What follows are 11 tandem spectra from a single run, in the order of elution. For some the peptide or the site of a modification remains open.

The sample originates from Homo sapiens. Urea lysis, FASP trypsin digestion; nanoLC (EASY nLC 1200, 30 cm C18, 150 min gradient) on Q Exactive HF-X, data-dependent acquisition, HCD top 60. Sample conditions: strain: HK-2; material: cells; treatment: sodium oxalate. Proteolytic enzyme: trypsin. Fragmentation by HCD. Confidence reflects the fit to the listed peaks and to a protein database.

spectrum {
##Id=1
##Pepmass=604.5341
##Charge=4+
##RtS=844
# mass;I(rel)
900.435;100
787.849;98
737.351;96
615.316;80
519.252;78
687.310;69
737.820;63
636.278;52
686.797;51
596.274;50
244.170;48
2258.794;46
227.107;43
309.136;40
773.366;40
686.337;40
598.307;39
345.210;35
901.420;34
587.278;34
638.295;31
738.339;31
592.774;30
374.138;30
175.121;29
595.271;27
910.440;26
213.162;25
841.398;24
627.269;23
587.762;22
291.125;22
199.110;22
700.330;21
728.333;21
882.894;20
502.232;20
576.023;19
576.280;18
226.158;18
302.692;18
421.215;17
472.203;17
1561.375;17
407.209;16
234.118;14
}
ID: IKN(+0.98)GSNPETTTSGGC(+57.02)HSPEDTPK (prob. 75%); IKNGSN(+0.98)PETTTSGGC(+57.02)HSPEDTPK (prob. 15%)
What each peak is (top candidate): y2 +PK 244.170, y3 +T 345.210, y6 +PED 686.337, y7 +S 773.366, y8 +H 910.440, y12(2+) 636.278, y13(2+) +T 686.797, y15(2+) +TT 787.849, b6 615.316, b8 +PE 841.398, b8(2+) 421.215, y2-H2O 226.158, y12-H2O(2+) 627.269, b4-NH3(2+) 199.110

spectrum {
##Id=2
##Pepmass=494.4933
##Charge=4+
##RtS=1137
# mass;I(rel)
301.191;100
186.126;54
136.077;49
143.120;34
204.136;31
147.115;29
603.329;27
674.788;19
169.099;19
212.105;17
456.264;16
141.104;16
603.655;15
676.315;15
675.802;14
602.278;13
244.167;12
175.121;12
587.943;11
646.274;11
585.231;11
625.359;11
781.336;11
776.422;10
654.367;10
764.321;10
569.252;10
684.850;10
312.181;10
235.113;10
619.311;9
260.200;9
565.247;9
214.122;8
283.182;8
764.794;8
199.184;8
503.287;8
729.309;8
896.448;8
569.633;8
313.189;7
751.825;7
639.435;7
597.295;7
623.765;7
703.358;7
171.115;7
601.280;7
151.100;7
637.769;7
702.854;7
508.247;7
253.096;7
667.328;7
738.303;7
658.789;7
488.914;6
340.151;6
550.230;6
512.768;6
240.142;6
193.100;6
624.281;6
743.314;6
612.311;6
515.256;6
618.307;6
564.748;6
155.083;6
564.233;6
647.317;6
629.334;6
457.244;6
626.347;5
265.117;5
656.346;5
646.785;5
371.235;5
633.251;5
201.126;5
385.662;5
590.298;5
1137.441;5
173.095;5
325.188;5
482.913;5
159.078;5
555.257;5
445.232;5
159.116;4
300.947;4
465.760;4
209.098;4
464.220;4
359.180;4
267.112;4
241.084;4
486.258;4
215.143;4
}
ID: NVGYHNEHHDFPNIPGK (prob. 75%)
What each peak is: y1 +K 147.115, y2 +G 204.136, y3 +P 301.191, y3(2+) 151.100, y6 +PNI 625.359, y6(2+) 313.189, y9(2+) +HDF 512.768, y12(2+) +NEH 702.854, y15(3+) +GYH 587.943, b2 +NV 214.122, b11(2+) 675.802, b13(2+) +PN 781.336, a2 186.126, int. PNI 325.188, Imm-Y 136.077, y12(2+) 13C 703.358

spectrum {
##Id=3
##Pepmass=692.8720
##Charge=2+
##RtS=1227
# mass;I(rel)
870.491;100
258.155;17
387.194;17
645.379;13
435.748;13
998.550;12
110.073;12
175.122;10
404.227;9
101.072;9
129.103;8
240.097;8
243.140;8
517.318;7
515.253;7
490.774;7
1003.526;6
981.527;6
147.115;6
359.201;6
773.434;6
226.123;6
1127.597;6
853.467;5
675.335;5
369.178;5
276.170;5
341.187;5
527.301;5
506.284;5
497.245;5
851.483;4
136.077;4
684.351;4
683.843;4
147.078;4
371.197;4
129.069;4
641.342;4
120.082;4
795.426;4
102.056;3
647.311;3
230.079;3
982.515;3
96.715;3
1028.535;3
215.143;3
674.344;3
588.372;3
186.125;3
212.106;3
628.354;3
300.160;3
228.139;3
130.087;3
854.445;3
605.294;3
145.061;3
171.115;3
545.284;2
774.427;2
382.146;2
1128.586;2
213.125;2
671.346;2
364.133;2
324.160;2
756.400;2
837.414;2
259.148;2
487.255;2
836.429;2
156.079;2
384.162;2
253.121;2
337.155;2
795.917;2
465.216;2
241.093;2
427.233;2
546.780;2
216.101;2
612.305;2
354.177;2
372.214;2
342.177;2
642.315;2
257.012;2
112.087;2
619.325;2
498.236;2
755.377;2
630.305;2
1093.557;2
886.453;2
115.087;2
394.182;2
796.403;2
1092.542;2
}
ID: SGLEQPQGALQTR (prob. 99%)
What each peak is: y1 +R 175.122, y2 +T 276.170, y3 +Q 404.227, y4 +L 517.318, y6 +GA 645.379, y7 +Q 773.434, y8 +P 870.491, y8(2+) 435.748, y9 +Q 998.550, y10 +E 1127.597, b2 +SG 145.061, b4 +LE 387.194, b5 +Q 515.253, b6 +P 612.305, y2-H2O 258.155, y2-NH3 259.148, y6-NH3 628.354, y7-NH3 756.400, y8-NH3 853.467, y8-NH3(2+) 427.233, y9-NH3 981.527, y9-H2O(2+) 490.774, b4-H2O 369.178, b5-H2O 497.245, b11-NH3 1092.542, a5 487.255, p-NH3(2+) 684.351, int. GA 129.069, int. GL 171.115, int. QP 226.123, int. GLE 300.160, int. LEQ 371.197, Imm-Q 101.072, Imm-E 102.056, Imm-R-NH3 112.087

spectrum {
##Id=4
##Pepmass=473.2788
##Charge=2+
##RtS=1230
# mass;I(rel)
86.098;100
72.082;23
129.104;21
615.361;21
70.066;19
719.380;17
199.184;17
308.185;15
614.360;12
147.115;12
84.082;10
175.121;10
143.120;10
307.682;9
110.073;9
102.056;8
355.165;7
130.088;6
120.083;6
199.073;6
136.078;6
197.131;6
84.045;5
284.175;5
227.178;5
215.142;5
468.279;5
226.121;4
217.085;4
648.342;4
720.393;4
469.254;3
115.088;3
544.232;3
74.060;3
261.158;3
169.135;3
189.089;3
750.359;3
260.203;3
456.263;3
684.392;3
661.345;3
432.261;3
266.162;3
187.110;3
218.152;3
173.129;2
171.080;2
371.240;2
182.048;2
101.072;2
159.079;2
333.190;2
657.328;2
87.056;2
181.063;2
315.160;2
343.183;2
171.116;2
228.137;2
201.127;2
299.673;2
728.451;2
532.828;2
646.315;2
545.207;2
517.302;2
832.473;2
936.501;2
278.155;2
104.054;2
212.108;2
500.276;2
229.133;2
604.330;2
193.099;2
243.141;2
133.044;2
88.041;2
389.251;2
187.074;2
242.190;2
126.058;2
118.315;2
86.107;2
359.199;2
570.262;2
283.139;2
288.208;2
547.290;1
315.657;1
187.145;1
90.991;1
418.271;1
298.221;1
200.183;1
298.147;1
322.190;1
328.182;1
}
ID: LIATDVASR (prob. 75%); LLATDVASR (prob. 15%)
The sequence fits with Ile and with Leu.
What each peak is (top candidate): y1 +R 175.121, y3 +AS 333.190, y4 +V 432.261, y5 +D 547.290, y6 +T 648.342, y7 +A 719.380, y8 +I 832.473, b2 +LI 227.178, b3 +A 298.221, b7 684.392, a2 199.184, Imm-V 72.082, Imm-T 74.060, Imm-L/I 86.098, Imm-D 88.041

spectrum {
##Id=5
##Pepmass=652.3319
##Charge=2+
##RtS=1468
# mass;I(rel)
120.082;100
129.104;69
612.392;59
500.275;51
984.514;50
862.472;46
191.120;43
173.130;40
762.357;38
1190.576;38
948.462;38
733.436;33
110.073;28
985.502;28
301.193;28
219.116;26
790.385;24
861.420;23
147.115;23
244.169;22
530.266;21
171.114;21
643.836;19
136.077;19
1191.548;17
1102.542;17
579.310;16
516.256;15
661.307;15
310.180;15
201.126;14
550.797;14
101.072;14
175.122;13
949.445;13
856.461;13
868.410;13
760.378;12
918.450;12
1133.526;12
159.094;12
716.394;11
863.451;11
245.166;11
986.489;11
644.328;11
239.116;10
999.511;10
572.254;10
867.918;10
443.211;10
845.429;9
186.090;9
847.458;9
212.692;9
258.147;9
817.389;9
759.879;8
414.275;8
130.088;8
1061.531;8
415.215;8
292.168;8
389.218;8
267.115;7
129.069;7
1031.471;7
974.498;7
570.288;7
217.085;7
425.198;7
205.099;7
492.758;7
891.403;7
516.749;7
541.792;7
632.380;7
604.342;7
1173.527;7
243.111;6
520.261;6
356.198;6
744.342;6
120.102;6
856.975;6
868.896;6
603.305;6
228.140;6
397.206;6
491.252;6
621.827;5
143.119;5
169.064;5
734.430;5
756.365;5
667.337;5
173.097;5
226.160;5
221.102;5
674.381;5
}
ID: IGGQSVTMGYYK (prob. 99%)
What each peak is: y1 +K 147.115, y2 +Y 310.180, y4 +GY 530.266, y5 +M 661.307, y6 +T 762.357, y7 +V 861.420, y8 +S 948.462, y10 +GQ 1133.526, y11 +G 1190.576, b2 +IG 171.114, b3 +G 228.140, b4 +Q 356.198, y1-H2O 129.104, y1-NH3 130.088, y2-H2O 292.168, y6-H2O 744.342, y11-NH3 1173.527, b8-H2O 756.365, a2 143.119, Imm-Q 101.072, Imm-Y 136.077

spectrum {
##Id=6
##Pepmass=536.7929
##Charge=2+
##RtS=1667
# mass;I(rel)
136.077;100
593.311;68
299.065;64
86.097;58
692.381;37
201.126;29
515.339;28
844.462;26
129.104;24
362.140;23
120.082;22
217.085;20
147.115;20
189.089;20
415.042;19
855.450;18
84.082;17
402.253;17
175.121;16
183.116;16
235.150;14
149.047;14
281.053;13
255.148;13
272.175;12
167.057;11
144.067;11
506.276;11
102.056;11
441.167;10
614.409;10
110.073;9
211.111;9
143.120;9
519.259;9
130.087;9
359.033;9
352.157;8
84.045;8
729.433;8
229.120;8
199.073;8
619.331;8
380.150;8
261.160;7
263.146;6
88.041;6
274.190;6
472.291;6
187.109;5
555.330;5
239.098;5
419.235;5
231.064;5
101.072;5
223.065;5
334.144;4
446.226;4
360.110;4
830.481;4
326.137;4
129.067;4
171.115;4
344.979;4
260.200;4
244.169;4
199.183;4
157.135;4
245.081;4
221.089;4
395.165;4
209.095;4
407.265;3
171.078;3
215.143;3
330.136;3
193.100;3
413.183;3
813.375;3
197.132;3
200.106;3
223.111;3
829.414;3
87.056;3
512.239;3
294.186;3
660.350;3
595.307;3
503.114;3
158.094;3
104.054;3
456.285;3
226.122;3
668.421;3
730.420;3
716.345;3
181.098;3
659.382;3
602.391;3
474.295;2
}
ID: EVDDVIQVR (prob. 99%)
What each peak is: y1 +R 175.121, y2 +V 274.190, y3 +Q 402.253, y4 +I 515.339, y5 +V 614.409, y6 +D 729.433, y7 +D 844.462, b2 +EV 229.120, y1-NH3 158.094, b2-H2O 211.111, b3-H2O 326.137, b4-H2O 441.167, a1 102.056, a2 201.126, int. VDD 330.136, Imm-E-H2O 84.045, Imm-L/I 86.097, Imm-D 88.041, Imm-Q 101.072

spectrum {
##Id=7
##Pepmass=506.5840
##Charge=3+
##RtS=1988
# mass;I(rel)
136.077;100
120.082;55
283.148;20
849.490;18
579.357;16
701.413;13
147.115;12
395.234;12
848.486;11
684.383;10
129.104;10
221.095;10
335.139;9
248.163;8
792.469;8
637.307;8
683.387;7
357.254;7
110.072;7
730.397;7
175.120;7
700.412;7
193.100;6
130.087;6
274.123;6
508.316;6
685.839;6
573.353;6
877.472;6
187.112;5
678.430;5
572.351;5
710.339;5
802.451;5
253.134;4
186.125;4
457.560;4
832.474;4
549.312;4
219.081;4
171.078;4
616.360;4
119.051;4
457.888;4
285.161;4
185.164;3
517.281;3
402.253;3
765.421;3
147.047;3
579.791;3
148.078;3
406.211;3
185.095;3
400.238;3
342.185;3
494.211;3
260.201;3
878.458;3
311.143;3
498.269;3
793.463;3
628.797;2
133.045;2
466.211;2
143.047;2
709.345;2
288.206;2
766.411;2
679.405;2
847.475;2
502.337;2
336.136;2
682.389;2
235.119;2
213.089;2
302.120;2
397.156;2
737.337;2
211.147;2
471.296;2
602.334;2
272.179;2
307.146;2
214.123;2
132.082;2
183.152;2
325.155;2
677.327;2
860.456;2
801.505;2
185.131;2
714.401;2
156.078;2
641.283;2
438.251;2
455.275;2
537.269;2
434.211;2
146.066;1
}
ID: FPDSGHFNVDNIR (prob. 95%)
What each peak is: y1 +R 175.120, y2 +I 288.206, y3 +N 402.253, y4 +D 517.281, y5 +V 616.360, y6 +N 730.397, y7 +F 877.472, y10(2+) +SGH 579.791, y11(2+) +D 637.307, y12(2+) +P 685.839, y12(3+) 457.560, b6 641.283, y11-NH3(2+) 628.797, y12-NH3(2+) 677.327, Imm-H 110.072, Imm-F 120.082

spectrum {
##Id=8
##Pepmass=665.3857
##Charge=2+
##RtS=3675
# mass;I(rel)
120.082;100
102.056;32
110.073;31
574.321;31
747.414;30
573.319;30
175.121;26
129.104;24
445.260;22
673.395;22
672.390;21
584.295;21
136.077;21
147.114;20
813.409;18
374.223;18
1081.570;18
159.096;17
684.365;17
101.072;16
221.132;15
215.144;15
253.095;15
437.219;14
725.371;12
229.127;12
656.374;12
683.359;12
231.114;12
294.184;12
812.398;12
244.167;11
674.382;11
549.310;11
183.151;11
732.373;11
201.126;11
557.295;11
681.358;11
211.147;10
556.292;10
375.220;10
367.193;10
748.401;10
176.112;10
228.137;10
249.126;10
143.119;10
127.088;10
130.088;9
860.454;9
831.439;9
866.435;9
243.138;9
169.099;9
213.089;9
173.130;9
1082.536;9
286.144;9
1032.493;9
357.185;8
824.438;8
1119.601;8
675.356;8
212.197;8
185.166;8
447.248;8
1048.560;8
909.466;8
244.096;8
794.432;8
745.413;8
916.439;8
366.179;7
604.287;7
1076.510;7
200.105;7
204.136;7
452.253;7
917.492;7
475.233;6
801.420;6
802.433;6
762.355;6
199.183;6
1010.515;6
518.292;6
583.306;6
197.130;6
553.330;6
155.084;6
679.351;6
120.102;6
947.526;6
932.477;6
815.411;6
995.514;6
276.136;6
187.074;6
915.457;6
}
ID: LPATSIPTPASFK (prob. 90%)
What each peak is: y1 +K 147.114, y2 +F 294.184, y4 +AS 452.253, y5 +P 549.310, y7 +PT 747.414, y9 +SI 947.526, y10 +T 1048.560, y11 +A 1119.601, b2 +LP 211.147, y1-H2O 129.104, y1-NH3 130.088, a2 183.151, p-H2O(2+) 656.374, Imm-F 120.082

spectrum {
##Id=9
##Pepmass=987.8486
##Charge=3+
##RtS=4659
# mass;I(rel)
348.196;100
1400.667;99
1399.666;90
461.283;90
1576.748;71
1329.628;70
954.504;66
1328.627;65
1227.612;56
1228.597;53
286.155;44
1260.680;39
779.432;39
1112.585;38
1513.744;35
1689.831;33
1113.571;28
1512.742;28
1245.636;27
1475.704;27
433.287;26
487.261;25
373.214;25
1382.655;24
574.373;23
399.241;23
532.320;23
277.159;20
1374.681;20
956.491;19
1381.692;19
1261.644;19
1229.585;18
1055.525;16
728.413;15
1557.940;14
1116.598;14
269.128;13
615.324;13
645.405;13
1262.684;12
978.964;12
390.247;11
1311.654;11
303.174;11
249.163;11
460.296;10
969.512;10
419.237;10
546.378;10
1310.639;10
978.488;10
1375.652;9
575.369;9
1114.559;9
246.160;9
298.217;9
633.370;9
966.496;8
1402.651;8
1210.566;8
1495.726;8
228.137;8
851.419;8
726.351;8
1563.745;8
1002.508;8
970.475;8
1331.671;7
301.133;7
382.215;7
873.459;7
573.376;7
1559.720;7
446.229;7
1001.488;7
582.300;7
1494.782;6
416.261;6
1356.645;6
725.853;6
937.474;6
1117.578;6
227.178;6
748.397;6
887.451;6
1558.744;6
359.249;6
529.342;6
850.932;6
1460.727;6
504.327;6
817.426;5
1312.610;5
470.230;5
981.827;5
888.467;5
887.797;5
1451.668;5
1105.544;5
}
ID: HYHGHLSAVYGLDLHPTIDVLVTC(+57.02)SR at M+1 (prob. 45%)
What each peak is: y11 1260.680, b2 +HY 301.133, b9 1002.508, b13(2+) 725.853, b15(2+) +LH 850.932, b20(2+) 1113.571, y7-NH3 817.426, p-NH3(3+) 981.827, b13(2+) 13C 726.351

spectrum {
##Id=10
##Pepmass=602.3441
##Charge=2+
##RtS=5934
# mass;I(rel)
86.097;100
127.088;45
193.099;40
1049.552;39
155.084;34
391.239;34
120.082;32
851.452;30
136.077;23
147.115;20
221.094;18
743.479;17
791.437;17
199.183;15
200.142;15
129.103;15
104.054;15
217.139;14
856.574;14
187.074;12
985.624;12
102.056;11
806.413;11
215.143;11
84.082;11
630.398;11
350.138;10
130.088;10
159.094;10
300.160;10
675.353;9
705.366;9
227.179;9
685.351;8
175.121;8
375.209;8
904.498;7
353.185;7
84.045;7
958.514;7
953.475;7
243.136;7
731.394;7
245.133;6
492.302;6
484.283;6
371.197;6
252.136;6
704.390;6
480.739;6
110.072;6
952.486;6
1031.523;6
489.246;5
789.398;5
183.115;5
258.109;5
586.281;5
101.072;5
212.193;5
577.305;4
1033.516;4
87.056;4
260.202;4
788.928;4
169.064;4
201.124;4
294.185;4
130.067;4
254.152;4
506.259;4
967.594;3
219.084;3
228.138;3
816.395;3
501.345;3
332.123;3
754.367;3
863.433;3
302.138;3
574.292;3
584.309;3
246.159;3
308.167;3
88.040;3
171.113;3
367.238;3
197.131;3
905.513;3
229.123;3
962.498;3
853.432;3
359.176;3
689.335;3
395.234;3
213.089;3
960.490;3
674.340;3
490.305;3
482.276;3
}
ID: EGLLSDVVPFK (prob. 95%)
What each peak is: y1 +K 147.115, y2 +F 294.185, y3 +P 391.239, y4 +V 490.305, y7 +SDV 791.437, b2 +EG 187.074, b3 +L 300.160, y1-H2O 129.103, y1-NH3 130.088, b2-H2O 169.064, b4-H2O 395.234, a1 102.056, int. SDV 302.138, Imm-E-H2O 84.045, Imm-K-NH3 84.082, Imm-L/I 86.097, Imm-D 88.040, Imm-F 120.082

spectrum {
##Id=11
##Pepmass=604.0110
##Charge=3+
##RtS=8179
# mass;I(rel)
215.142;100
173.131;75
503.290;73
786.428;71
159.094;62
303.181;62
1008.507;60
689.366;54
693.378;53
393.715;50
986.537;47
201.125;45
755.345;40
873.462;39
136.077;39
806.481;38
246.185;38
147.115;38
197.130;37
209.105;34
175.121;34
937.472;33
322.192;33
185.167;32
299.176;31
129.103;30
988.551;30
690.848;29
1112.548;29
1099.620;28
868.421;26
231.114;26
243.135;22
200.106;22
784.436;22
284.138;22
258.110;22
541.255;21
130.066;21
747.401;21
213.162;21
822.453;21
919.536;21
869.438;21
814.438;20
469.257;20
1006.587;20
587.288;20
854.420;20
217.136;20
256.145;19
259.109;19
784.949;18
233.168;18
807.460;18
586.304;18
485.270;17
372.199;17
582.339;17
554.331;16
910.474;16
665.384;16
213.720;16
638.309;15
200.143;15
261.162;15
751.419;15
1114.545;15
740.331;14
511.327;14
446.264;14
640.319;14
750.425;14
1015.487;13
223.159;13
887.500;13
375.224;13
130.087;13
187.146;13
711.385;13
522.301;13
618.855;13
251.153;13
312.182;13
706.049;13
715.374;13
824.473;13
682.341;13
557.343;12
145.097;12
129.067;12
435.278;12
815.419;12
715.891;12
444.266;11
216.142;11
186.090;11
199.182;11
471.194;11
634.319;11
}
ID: ELFLAHILSPWGAEVK (prob. 99%)
What each peak is: y1 +K 147.115, y2 +V 246.185, y3 +E 375.224, y4 +A 446.264, y6 +WG 689.366, y7 +P 786.428, y7(2+) 393.715, y8 +S 873.462, y9 +L 986.537, y10 +I 1099.620, y11(2+) +H 618.855, y14(2+) +FLA 784.436, b2 +EL 243.135, b4 +FL 503.290, b6 +AH 711.385, b7 +I 824.473, y1-H2O 129.103, y1-NH3 130.087, b3-H2O 372.199, b6-H2O 693.378, b8-H2O 919.536, b9-H2O 1006.587, a2 215.142, int. GAE 258.110, int. LAH 322.192, int. LAHI 435.278, int. FLAH 469.257, Imm-W 159.094